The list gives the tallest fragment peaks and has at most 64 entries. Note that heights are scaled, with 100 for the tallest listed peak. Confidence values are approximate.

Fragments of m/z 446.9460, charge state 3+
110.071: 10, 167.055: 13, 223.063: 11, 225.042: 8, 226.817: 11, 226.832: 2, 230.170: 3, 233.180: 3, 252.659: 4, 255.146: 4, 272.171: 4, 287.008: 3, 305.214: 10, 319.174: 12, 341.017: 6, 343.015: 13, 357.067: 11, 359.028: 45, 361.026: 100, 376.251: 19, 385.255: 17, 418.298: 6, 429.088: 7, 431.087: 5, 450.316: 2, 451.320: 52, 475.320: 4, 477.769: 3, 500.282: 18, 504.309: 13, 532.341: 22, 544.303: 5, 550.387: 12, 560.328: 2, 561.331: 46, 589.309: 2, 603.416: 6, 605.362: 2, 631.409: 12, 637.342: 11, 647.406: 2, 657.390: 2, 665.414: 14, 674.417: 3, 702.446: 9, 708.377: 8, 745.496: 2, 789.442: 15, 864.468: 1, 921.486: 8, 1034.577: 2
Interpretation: (+304.21)-AQGLDVK(+304.21) 0.95
PTMs: a TMTpro tag on the N-terminus and a TMTpro tag on K7
Monoisotopic mass: 1337.8164 Da
Error: -0.2 ppm
Species: Bdellovibrio bacteriovorus
Neutral mass: 1337.816 Da
Fragment matches:
110.071: 10 n/a, 167.055: 13 n/a, 223.063: 11 n/a, 225.042: 8 n/a, 226.817: 11 n/a, 226.832: 2 n/a, 230.170: 3 n/a, 233.180: 3 n/a, 252.659: 4 n/a, 255.146: 4 n/a, 272.171: 4 n/a, 287.008: 3 n/a, 305.214: 10 cleaved tag, 319.174: 12 n/a, 341.017: 6 n/a, 343.015: 13 n/a, 357.067: 11 n/a, 359.028: 45 n/a, 361.026: 100 n/a, 376.251: 19 b1, 385.255: 17 n/a, 418.298: 6 n/a, 429.088: 7 n/a, 431.087: 5 n/a, 450.316: 2 n/a, 451.320: 52 y1, 475.320: 4 n/a, 477.769: 3 n/a, 500.282: 18 n/a, 504.309: 13 b2, 532.341: 22 n/a, 544.303: 5 b3-NH3, 550.387: 12 y2, 560.328: 2 n/a, 561.331: 46 b3, 589.309: 2 n/a, 603.416: 6 n/a, 605.362: 2 n/a, 631.409: 12 n/a, 637.342: 11 n/a, 647.406: 2 y3-H2O, 657.390: 2 b4-NH3, 665.414: 14 y3, 674.417: 3 b4, 702.446: 9 n/a, 708.377: 8 n/a, 745.496: 2 n/a, 789.442: 15 b5, 864.468: 1 n/a, 921.486: 8 n/a, 1034.577: 2 n/a
Probably co-isolated: (+304.21)-IGGVAHDLPR, charge 3, m/z 446.93; its peaks: y2 272.171; y3 385.255; b2 475.320; y4 500.282; b3 532.341; b4 631.409; y5 637.342; b5 702.446; y6 708.377; y8 864.468; y9 921.486

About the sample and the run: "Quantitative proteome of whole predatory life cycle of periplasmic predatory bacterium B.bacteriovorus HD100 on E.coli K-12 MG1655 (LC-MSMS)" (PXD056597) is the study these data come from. The sample derives from Bdellovibrio bacteriovorus HD100. Experimental condition: strain: HD100 and K-12 MG1655; material: cell pellet; genotype: wild type; medium: Ca/HEPES buffer. The digesting enzyme was trypsin. Instrument: Orbitrap Fusion Lumos.